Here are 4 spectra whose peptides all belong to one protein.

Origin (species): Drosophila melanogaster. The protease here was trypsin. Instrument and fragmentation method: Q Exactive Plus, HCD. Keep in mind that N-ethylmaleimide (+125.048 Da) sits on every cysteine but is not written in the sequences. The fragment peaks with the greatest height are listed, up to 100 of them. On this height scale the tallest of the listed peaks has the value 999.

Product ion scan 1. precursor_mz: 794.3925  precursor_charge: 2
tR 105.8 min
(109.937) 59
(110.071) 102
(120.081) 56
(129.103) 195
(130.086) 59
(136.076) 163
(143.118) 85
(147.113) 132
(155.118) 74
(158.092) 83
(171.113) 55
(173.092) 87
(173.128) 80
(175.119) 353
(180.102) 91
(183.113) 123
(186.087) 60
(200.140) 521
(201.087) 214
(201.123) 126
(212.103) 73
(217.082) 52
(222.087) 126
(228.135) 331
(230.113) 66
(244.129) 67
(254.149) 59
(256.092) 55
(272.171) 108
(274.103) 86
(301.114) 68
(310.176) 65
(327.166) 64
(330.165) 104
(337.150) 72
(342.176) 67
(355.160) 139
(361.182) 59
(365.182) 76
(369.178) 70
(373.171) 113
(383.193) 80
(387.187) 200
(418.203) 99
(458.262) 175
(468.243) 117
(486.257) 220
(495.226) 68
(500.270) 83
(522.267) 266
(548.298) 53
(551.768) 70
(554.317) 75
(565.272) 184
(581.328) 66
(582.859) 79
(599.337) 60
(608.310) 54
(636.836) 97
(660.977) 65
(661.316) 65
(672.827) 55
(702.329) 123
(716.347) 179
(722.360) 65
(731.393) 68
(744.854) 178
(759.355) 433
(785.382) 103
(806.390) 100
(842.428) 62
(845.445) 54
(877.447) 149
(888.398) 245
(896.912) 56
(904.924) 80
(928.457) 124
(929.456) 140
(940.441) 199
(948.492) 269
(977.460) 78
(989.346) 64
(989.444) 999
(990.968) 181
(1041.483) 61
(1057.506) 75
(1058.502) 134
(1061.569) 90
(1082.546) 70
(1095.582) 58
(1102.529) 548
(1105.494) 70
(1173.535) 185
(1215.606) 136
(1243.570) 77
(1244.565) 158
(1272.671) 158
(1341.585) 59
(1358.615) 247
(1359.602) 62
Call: VGSELITEGHFGADR
Chance of being right: 99%
Ion assignments: 110.071 [imm(H)], 120.081 [imm(F)], 129.103 [a2+], 158.092 [y1-NH3+], 175.119 [y1+], 244.129 [b3+], 256.092 [int. GSE-H2O], 274.103 [int. GSE], 330.165 [int. SEL], 355.160 [b4-H2O+], 361.182 [y3+], 373.171 [b4+], 387.187 [int. GSEL], 418.203 [y4+], 458.262 [a5+], 468.243 [b5-H2O+], 486.257 [b5+], 495.226 [y9++], 551.768 [y10++], 565.272 [y5+], 581.328 [b6-H2O+], 599.337 [b6+], 608.310 [y11++], 672.827 [y12++], 702.329 [y6+], 716.347 [y13++], 744.854 [y14++], 759.355 [y7+], 785.382 [precursor-H2O++], 888.398 [y8+], 989.444 [y9+], 1102.529 [y10+], 1215.606 [y11+]

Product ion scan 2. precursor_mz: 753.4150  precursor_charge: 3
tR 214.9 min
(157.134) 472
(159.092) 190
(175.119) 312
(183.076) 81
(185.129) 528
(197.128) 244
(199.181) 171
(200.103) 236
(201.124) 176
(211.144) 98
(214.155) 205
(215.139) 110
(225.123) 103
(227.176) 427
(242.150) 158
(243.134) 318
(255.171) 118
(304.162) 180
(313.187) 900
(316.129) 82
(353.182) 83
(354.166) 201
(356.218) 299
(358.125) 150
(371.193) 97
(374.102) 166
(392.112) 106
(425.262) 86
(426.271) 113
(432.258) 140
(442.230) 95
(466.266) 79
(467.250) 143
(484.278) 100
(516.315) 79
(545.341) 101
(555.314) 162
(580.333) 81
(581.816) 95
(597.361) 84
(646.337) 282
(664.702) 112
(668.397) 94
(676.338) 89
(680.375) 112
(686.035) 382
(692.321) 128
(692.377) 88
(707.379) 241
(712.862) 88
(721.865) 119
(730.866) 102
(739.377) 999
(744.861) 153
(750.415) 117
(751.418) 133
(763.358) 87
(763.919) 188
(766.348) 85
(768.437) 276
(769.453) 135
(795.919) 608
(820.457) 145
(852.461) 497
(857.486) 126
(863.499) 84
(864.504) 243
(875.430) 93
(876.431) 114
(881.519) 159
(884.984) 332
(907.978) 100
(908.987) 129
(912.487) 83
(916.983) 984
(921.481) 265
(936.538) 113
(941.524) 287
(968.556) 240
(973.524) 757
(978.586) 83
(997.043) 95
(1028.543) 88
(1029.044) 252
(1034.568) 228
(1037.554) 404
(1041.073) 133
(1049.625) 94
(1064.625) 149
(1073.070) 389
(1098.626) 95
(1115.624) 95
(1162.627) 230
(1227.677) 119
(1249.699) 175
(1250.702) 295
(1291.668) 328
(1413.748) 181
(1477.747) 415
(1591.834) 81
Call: IAQIELIWEQLTQM[Oxidation]LKER
Chance of being right: 99%
Ion assignments: 157.134 [a2+], 159.092 [imm(W)], 175.119 [y1+], 185.129 [b2+], 197.128 [int. LT-H2O], 199.181 [int. LI-CO], 200.103 [int. AQ], 214.155 [int. QI-CO], 215.139 [int. LT], 225.123 [int. IE-H2O], 227.176 [int. LI], 242.150 [int. QI], 243.134 [int. IE], 304.162 [y2+], 313.187 [b3+], 316.129 [int. WE], 353.182 [int. QIE-H2O], 356.218 [int. IEL], 371.193 [int. QIE], 426.271 [b4+], 432.258 [y3+], 442.230 [int. AQIE], 484.278 [int. QIEL], 545.341 [y4+], 555.314 [b5+], 581.816 [y9++], 646.337 [y10++], 668.397 [b6+], 692.377 [y5+], 707.379 [y11-CH4SO++], 730.866 [y11-NH3++], 739.377 [y11++], 763.919 [y12-CH4SO++], 795.919 [y12++], 820.457 [y13-CH4SO++], 852.461 [y13++], 857.486 [y7-CH4SO+], 884.984 [y14-CH4SO++], 907.978 [y14-H2O++], 916.983 [y14++], 921.481 [y7+], 941.524 [y15-CH4SO++], 973.524 [y15++], 1028.543 [y16-H2O++], 1029.044 [y16-NH3++], 1034.568 [y8+], 1037.554 [y16++], 1041.073 [y17-CH4SO++], 1073.070 [y17++], 1098.626 [y9-CH4SO+], 1162.627 [y9+], 1227.677 [y10-CH4SO+], 1291.668 [y10+], 1413.748 [y11-CH4SO+], 1477.747 [y11+]

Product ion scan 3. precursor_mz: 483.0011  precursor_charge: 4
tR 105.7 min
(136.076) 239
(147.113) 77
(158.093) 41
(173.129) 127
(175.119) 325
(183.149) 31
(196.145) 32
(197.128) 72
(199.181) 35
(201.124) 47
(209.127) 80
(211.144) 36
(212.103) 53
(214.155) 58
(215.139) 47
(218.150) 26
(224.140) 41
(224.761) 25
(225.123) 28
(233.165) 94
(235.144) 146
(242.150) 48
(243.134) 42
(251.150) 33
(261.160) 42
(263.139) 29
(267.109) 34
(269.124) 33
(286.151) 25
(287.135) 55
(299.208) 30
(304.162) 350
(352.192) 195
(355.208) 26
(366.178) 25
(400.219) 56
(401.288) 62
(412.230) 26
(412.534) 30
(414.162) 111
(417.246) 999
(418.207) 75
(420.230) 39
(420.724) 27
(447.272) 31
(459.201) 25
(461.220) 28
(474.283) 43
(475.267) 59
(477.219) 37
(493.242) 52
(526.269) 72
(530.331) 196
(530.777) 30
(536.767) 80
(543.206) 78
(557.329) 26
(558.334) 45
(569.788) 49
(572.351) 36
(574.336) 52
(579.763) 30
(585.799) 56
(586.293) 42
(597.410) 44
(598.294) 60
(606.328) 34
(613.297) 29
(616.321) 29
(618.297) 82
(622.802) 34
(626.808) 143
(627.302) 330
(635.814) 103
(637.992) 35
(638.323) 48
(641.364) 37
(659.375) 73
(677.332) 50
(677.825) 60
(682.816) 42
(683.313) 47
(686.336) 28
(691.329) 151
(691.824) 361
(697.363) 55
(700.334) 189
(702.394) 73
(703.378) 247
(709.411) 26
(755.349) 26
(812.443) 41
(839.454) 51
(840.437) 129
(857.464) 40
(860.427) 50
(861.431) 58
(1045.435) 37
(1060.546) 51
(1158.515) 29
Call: QLLHVEHPNSDEILER
Chance of being right: 99%
Ion assignments: 158.093 [y1-NH3+], 175.119 [y1+], 209.127 [y3++], 212.103 [int. PN], 214.155 [a2+], 215.139 [int. EI-CO], 224.140 [b2-H2O+], 225.123 [b2-NH3+], 242.150 [b2+], 243.134 [int. EI], 251.150 [int. LH], 267.109 [int. EH], 286.151 [y2-H2O+], 287.135 [y2-NH3+], 304.162 [y2+], 352.192 [b6-NH3++], 366.178 [int. HVE], 400.219 [y3-NH3+], 414.162 [int. PNSD], 417.246 [y3+], 420.230 [b7-H2O++], 420.724 [b7-NH3++], 474.283 [b4-H2O+], 475.267 [b4-NH3+], 526.269 [b9-NH3++], 530.331 [y4+], 536.767 [y9++], 543.206 [int. PNSDE], 569.788 [b10-NH3++], 574.336 [b5-NH3+], 626.808 [b11-H2O++], 627.302 [b11-NH3++], 635.814 [b11++], 641.364 [y5-H2O+], 659.375 [y5+], 691.329 [b12-H2O++], 691.824 [b12-NH3++], 700.334 [b12++], 702.394 [b6-H2O+], 703.378 [b6-NH3+], 839.454 [b7-H2O+], 840.437 [b7-NH3+], 857.464 [b7+], 861.431 [y7+]
Probable co-eluting peptide: LFQSLYVGEHQK, charge 3, m/z 483.59; its peaks: 147.113 [y1+], 261.160 [b2+], 412.230 [y3+], 598.294 [y5+], 697.363 [y6+], 860.427 [y7+], 1060.546 [y9+]

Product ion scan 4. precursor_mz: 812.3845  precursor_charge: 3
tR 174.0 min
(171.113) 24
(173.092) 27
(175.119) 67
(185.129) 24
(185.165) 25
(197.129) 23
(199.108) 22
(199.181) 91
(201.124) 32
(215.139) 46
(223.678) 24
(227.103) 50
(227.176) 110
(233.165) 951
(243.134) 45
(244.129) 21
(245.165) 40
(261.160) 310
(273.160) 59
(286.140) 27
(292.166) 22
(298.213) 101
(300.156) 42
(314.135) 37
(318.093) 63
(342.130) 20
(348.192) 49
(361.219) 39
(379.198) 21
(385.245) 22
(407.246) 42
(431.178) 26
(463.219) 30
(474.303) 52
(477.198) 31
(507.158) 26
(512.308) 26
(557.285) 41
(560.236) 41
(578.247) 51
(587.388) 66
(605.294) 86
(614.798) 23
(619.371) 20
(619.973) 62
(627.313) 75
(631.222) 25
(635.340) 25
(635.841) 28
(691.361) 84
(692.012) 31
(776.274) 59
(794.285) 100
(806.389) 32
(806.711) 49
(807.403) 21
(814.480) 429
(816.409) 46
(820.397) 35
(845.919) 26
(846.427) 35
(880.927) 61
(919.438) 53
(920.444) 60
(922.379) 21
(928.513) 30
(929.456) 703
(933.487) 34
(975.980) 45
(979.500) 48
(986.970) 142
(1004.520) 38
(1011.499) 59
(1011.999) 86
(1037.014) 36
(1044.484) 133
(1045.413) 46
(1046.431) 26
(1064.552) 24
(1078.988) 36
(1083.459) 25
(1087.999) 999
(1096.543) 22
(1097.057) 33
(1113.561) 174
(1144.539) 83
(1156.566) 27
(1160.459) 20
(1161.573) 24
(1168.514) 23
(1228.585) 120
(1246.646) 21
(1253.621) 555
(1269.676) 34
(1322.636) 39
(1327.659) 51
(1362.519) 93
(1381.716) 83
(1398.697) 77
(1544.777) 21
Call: FLSDDPESYKPCDPEIIVSR
Chance of being right: 99%
Ion assignments: 175.119 [y1+], 199.108 [int. PE-CO], 199.181 [int. II-CO], 201.124 [int. LS], 215.139 [int. EI-CO], 227.103 [int. PE], 227.176 [int. II], 233.165 [a2+], 243.134 [int. EI], 261.160 [b2+], 292.166 [int. YK], 314.135 [int. PES], 318.093 [int. SDD], 342.130 [int. DPE], 348.192 [b3+], 361.219 [y3+], 379.198 [int. SYK], 407.246 [y7++], 431.178 [int. LSDD], 463.219 [b4+], 474.303 [y4+], 477.198 [int. PESY], 560.236 [b5-H2O+], 578.247 [b5+], 587.388 [y5+], 605.294 [int. PESYK], 627.313 [y10++], 691.361 [y11++], 806.389 [precursor-H2O+++], 806.711 [precursor-NH3+++], 807.403 [y13-H2O++], 816.409 [y13++], 880.927 [y14++], 920.444 [y15-H2O++], 928.513 [y8+], 929.456 [y15++], 986.970 [y16++], 1044.484 [y17++], 1078.988 [b18-NH3++], 1087.999 [y18++], 1144.539 [y19++], 1156.566 [y9+], 1253.621 [y10+], 1381.716 [y11+], 1544.777 [y12+]

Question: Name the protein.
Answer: Spectrin beta chain (beta-Spec, Q00963).